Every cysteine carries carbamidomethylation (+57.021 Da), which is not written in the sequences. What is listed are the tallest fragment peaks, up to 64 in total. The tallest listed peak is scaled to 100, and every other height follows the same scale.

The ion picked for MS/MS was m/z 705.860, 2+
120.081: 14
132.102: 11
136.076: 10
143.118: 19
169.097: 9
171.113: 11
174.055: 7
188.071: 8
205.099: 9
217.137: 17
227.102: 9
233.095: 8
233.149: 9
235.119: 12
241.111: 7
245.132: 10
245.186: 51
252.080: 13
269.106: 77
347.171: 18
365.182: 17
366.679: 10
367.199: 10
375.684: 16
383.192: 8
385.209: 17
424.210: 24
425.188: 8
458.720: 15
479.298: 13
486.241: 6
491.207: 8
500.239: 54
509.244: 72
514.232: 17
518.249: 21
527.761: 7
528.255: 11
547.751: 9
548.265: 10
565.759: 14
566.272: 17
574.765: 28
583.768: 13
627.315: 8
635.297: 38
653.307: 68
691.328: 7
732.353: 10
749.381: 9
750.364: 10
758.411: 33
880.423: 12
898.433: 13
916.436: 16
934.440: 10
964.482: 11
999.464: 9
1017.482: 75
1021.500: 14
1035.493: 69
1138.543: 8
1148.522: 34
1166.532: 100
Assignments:
* 132.102 = y1
* 245.186 = y2
* 758.411 = y7
* 269.106 = b2
* 566.272 = b5
* 653.307 = b6
* 750.364 = b7
* 375.684 = b7(2+)
* 424.210 = b8(2+)
* 934.440 = b9
* 1035.493 = b10
* 518.249 = b10(2+)
* 1166.532 = b11
* 583.768 = b11(2+)
* 548.265 = b5-18
* 635.297 = b6-18
* 732.353 = b7-18
* 366.679 = b7-18(2+)
* 916.436 = b9-18
* 458.720 = b9-18(2+)
* 1017.482 = b10-18
* 509.244 = b10-18(2+)
* 1148.522 = b11-18
* 574.765 = b11-18(2+)
* 241.111 = a2
* 1138.543 = a11
* 205.099 = internal-TM-28
* 217.137 = internal-MI-28
* 233.095 = internal-TM
* 235.119 = internal-HP
* 245.132 = internal-MI
* 383.192 = internal-PPST
* 385.209 = internal-PSLS
* 514.232 = internal-PPSTM
* 627.315 = internal-PPSTMI
Call: MHPSLSPPSTMIL (prob. 99%)
Modified residues: none; Molecular formula: C62H103N15O18S2; Cleavages seen: 9 of 12; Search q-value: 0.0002; Source protein: Protein PRRC2B (PRRC2B, Q5JSZ5); Species: Homo sapiens; Precursor neutral mass: 1409.705 Da

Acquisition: Derived from Homo sapiens. Experimental condition: strain: HEK 293T; extract: chymotrypsin digest. For digestion, chymotrypsin was used. Run on Q Exactive, fragmented with HCD.